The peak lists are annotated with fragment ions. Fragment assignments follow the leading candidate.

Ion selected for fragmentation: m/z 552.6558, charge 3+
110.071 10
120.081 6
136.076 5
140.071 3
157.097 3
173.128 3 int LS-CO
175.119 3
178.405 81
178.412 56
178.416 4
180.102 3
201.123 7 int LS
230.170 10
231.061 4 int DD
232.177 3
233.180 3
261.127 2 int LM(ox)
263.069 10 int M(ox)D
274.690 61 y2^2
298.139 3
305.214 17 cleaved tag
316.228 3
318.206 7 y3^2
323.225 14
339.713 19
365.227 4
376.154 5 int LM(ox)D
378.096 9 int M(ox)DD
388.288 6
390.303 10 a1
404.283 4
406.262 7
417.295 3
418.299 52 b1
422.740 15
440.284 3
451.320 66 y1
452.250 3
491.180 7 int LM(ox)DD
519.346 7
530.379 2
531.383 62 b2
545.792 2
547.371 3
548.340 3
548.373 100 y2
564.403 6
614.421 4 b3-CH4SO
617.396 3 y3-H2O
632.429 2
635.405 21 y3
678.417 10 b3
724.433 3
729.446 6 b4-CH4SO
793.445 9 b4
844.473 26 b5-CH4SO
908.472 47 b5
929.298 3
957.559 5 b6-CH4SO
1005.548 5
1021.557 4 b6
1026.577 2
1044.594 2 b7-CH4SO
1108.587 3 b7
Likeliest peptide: (tmtpro)-ILM(ox)DDLSPK(tmtpro)
Confidence in the match: 0.99
PTMs: a TMTpro tag on the N-terminus, oxidation on M3 and a TMTpro tag on K9
Precursor error: -0.3 ppm
Backbone bonds with an ion: 8 of 8
Source protein: PABIR family member 2 (PABIR2, Q7Z309)
Measured neutral mass: 1654.946 Da
Specificity: one end was not made by the enzyme
Stretches of unproven order: none

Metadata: Sample species: Homo sapiens. Experimental condition: strain: HCT116; material: cell lysate; extract: soluble fraction after 48-58 °C heat gradient; multiplexed treatments: water control, O-acetyl-ADP-ribose, ADP-ribose, nicotinamide, NAD, AMP (1 mM each). The digestion used trypsin. Data were collected with HCD fragmentation on Orbitrap Fusion Lumos.